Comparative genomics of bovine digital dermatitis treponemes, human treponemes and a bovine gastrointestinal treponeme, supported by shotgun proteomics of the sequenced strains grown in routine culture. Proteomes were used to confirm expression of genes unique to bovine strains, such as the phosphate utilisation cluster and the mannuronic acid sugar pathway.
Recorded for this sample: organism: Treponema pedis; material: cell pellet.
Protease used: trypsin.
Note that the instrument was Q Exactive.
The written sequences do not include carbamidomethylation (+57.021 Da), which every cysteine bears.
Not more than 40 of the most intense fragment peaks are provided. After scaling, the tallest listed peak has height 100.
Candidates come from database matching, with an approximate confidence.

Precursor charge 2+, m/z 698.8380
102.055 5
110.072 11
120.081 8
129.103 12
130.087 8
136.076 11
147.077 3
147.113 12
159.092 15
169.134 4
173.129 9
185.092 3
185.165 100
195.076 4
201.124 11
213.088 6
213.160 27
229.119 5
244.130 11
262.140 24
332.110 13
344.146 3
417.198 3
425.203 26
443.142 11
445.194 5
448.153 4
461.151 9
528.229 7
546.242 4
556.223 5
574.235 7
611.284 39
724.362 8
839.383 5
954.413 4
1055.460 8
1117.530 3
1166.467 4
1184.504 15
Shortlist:
1) LVETDDIWYDK 0.99
Calculated monoisotopic mass: 1395.6558 Da; Backbone bonds with an ion: 9 of 10; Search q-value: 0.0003; Protein match: Lipoprotein (TPE_1955, S6A8U3)
Ions assigned: y1 at 147.113 | y2 at 262.140 | y3 at 425.203 | y4 at 611.284 | y5 at 724.362 | y6 at 839.383 | y7 at 954.413 | y8 at 1055.460 | y8(2+) at 528.229 | y9 at 1184.504 | b2 at 213.160 | y1-18 at 129.103 | y1-17 at 130.087 | y2-18 at 244.130 | b9-18 at 1117.530 | a2 at 185.165 | internal-VE-28 at 201.124 | internal-VE at 229.119 | internal-TDD at 332.110 | internal-DDI at 344.146 | internal-VETD at 445.194 | internal-ETDD at 461.151 | imm E at 102.055 | imm Y at 136.076 | imm W at 159.092